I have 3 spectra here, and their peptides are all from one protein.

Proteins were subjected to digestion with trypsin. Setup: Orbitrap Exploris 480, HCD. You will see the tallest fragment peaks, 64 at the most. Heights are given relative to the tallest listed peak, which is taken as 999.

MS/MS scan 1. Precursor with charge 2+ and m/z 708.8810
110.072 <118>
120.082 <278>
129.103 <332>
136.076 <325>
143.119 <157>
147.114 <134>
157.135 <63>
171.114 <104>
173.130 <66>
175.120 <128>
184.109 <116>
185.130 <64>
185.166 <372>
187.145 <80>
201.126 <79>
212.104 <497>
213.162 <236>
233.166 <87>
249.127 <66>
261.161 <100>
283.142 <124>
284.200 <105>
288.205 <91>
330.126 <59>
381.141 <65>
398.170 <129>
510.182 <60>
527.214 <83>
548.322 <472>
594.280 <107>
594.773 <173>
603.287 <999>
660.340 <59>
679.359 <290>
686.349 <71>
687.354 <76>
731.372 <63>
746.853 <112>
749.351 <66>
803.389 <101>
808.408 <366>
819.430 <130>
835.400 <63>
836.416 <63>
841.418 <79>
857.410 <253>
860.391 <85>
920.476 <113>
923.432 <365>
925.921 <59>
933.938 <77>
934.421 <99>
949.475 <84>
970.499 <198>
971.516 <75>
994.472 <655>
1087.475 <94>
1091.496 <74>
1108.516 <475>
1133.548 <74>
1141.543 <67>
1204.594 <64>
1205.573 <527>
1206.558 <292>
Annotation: 175.120 (y1 +R), 288.205 (y2 +L), 686.349 (y6), 857.410 (y8 +GN), 970.499 (y9 +I), 1133.548 (y10 +Y), 1204.594 (y11 +A), 213.162 (b2 +VL), 284.200 (b3 +A), 594.280 (y11-NH3++), 185.166 (a2), 136.076 (immonium Y)
Peptide candidates:
1. VLAYIGNPDADLR (0.99)
Apparently also in the isolation window: LVPNADEMPLYR (2+, m/z 709.36): 548.322 (y4), 679.359 (y5), 808.408 (y6), 923.432 (y7), 994.472 (y8), 1108.516 (y9), 1205.573 (y10)

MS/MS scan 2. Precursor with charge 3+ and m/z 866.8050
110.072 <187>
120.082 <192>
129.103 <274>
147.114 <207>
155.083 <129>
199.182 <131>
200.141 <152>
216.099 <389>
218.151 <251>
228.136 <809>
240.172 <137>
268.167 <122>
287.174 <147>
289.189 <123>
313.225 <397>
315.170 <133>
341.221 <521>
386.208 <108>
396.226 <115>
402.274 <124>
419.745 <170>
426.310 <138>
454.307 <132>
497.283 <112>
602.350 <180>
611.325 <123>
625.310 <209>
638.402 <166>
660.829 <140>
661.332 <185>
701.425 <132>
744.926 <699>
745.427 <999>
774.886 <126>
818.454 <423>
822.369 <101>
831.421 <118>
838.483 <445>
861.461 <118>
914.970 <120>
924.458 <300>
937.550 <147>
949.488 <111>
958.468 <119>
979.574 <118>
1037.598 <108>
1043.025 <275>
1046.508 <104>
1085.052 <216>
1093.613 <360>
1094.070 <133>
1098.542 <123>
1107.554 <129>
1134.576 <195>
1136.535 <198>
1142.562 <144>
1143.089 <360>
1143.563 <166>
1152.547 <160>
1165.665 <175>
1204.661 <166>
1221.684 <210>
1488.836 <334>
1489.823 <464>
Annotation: 147.114 (y1 +K), 218.151 (y2 +A), 602.350 (y6), 701.425 (y7 +V), 838.483 (y8 +H), 419.745 (y8++), 937.550 (y9 +V), 1165.665 (y11 +DL), 611.325 (b5), 1136.535 (b10), 625.310 (b11++ +L), 660.829 (b12++ +A), 774.886 (b14++ +LD), 831.421 (b15++ +L), 949.488 (b17++ +VH), 1085.052 (b20++ +VGD), 1134.576 (b21++ +V), 129.103 (y1-H2O), 200.141 (y2-H2O), 313.225 (y3-H2O), 110.072 (immonium H), 661.332 (b12++ iso1)
Peptide candidates:
1. LRPDESPEPDLALDLVHVGDVIAK (0.99)
Apparently also in the isolation window: GGLILSSEDNGKTLNSQIFPGIQGGPLMHVIAAK (4+, m/z 866.47): 228.136 (b3), 289.189 (y3), 341.221 (b4), 402.274 (y4), 454.307 (b5), 638.402 (y6), 1221.684 (y12), 1488.836 (y15)

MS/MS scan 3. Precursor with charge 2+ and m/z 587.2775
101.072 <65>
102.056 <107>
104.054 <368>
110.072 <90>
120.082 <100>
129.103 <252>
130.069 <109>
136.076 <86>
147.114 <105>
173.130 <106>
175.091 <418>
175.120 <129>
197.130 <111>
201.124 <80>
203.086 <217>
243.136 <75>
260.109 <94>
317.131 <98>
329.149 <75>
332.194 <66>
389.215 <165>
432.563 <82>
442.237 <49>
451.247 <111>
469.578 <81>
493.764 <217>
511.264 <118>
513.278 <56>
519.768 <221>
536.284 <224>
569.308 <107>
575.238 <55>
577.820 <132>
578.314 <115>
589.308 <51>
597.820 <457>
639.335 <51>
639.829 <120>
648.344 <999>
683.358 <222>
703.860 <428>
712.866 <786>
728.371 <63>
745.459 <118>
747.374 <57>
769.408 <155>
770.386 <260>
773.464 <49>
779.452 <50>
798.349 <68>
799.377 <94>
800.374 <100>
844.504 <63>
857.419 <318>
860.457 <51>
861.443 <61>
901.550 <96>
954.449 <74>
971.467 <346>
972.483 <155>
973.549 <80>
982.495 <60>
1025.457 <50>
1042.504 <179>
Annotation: 147.114 (y1 +K), 332.194 (y4 +GGA), 389.215 (y5 +G), 536.284 (y6 +F), 683.358 (y7 +F), 770.386 (y8 +S), 857.419 (y9 +S), 971.467 (y10 +N), 1042.504 (y11 +A), 203.086 (b2 +MA), 317.131 (b3 +N), 129.103 (y1-H2O), 201.124 (y2-NH3), 954.449 (y10-NH3), 1025.457 (y11-NH3), 175.091 (a2), 104.054 (immonium M), 120.082 (immonium F)
Peptide candidates:
1. MANSSFFGGGAK (0.99)

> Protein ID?
Histidine kinase (C3Y92_11480, A0A4P6HKW7, Solidesulfovibrio carbinolicus).

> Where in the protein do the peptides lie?
VLAYIGNPDADLR (24-36), MANSSFFGGGAK (55-66), LRPDESPEPDLALDLVHVGDVIAK (208-231).

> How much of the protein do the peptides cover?
The peptides cover 49 of the 284 residues, i.e. 17%.